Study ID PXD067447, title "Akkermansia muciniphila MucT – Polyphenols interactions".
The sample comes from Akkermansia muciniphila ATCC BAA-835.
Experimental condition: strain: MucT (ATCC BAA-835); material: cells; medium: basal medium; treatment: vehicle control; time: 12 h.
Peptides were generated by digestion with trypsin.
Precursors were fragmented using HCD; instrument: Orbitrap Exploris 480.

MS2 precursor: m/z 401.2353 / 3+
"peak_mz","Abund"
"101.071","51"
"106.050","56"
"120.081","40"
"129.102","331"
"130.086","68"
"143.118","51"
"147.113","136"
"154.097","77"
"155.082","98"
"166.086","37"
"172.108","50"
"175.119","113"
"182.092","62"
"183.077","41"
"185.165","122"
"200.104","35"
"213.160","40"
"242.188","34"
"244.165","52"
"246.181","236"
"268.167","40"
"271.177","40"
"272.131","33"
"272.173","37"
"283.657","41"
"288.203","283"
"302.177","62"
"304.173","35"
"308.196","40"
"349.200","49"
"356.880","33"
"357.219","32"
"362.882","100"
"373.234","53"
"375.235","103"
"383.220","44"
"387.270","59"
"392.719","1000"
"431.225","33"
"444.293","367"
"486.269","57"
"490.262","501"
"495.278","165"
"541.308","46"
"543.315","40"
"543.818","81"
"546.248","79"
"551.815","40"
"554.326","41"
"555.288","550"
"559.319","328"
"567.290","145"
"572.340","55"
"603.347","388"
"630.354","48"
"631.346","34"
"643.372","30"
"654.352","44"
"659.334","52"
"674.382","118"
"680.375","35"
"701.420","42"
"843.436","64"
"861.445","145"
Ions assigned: 175.119 = y1 +R, 288.203 = y2 +L, 387.270 = y3 +V, 444.293 = y4 +G, 559.319 = y5 +D, 630.354 = y6 +A, 861.445 = y9 +GSS, 431.225 = y9++, 495.278 = y10++ +K, 551.815 = y11++ +L, 213.160 = b2 +VL, 572.340 = b6, 643.372 = b7 +A, 271.177 = y2-NH3, 541.308 = y5-H2O, 843.436 = y9-H2O, 486.269 = y10-H2O++, 554.326 = b6-H2O, 185.165 = a2
ID: VLKGSSADGVLR (prob. 0.99)
Molecular formula: C51H92N16O17
Monoisotopic mass: 1200.6826 Da
Share of listed intensity explained: 28%
Cleavages seen: 9 of 11
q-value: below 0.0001
Neutral mass: 1200.684 Da
Order taken from the database: G4-S6
Looks chimeric with: QAIDRLS, 2+, precursor 401.72. Ions: 106.050 = y1, 200.104 = b2, 375.235 = y3, 490.262 = y4, 603.347 = y5, 674.382 = y6